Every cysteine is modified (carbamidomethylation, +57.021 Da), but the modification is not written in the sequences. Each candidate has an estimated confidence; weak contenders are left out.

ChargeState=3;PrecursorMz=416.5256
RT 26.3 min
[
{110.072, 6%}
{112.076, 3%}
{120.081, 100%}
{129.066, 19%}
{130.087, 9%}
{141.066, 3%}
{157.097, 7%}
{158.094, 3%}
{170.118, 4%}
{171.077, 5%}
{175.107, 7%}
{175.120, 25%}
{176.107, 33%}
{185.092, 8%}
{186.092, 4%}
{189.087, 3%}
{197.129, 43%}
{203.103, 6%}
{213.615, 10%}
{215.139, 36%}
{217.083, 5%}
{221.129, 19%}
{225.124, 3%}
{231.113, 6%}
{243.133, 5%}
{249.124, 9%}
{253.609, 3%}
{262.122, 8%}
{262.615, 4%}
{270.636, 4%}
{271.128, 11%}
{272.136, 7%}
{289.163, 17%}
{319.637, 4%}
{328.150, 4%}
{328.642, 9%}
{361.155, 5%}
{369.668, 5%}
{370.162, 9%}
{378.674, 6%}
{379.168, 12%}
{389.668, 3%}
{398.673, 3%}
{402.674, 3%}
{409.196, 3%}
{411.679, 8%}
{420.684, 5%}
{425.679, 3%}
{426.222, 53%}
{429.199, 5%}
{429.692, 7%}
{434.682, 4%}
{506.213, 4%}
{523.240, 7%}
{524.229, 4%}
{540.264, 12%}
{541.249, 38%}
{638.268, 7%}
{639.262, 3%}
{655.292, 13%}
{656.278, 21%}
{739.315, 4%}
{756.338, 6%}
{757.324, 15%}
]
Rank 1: EIFTTDN[Deamidated]HNR 99%
Molecular formula: C52H78N16O20 | Calculated monoisotopic mass: 1246.5578 Da | Error: -2.3 ppm | Backbone bonds with an ion: 8 of 9 | Source protein: C3a anaphylatoxin chemotactic receptor (C3AR1, Q16581) | Residues: 162-171
Fragment ions:
[
{110.072, 6%} [H immonium]
{112.076, 3%} [n/a]
{120.081, 100%} [F immonium]
{129.066, 19%} [n/a]
{130.087, 9%} [n/a]
{141.066, 3%} [n/a]
{157.097, 7%} [n/a]
{158.094, 3%} [y1-NH3]
{170.118, 4%} [n/a]
{171.077, 5%} [n/a]
{175.107, 7%} [int TT-CO]
{175.120, 25%} [y1]
{176.107, 33%} [n/a]
{185.092, 8%} [int TT-H2O]
{186.092, 4%} [n/a]
{189.087, 3%} [int TD-CO]
{197.129, 43%} [n/a]
{203.103, 6%} [int TT]
{213.615, 10%} [y3++]
{215.139, 36%} [a2]
{217.083, 5%} [int TD]
{221.129, 19%} [int FT-CO]
{225.124, 3%} [b2-H2O]
{231.113, 6%} [int FT-H2O]
{243.133, 5%} [b2]
{249.124, 9%} [int FT]
{253.609, 3%} [n/a]
{262.122, 8%} [n/a]
{262.615, 4%} [y4-NH3++]
{270.636, 4%} [n/a]
{271.128, 11%} [y4++]
{272.136, 7%} [y2-NH3]
{289.163, 17%} [y2]
{319.637, 4%} [y5-H2O++]
{328.150, 4%} [n/a]
{328.642, 9%} [y5++]
{361.155, 5%} [n/a]
{369.668, 5%} [n/a]
{370.162, 9%} [y6-H2O++]
{378.674, 6%} [n/a]
{379.168, 12%} [y6++]
{389.668, 3%} [n/a]
{398.673, 3%} [n/a]
{402.674, 3%} [n/a]
{409.196, 3%} [y3-NH3]
{411.679, 8%} [n/a]
{420.684, 5%} [y7-H2O++]
{425.679, 3%} [n/a]
{426.222, 53%} [y3]
{429.199, 5%} [n/a]
{429.692, 7%} [y7++]
{434.682, 4%} [n/a]
{506.213, 4%} [n/a]
{523.240, 7%} [y4-H2O]
{524.229, 4%} [n/a]
{540.264, 12%} [n/a]
{541.249, 38%} [y4]
{638.268, 7%} [y5-H2O]
{639.262, 3%} [n/a]
{655.292, 13%} [n/a]
{656.278, 21%} [y5]
{739.315, 4%} [y6-H2O]
{756.338, 6%} [n/a]
{757.324, 15%} [y6]
]

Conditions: The sample derives from Homo sapiens. The sample was digested using trypsin. The method of fragmentation was HCD.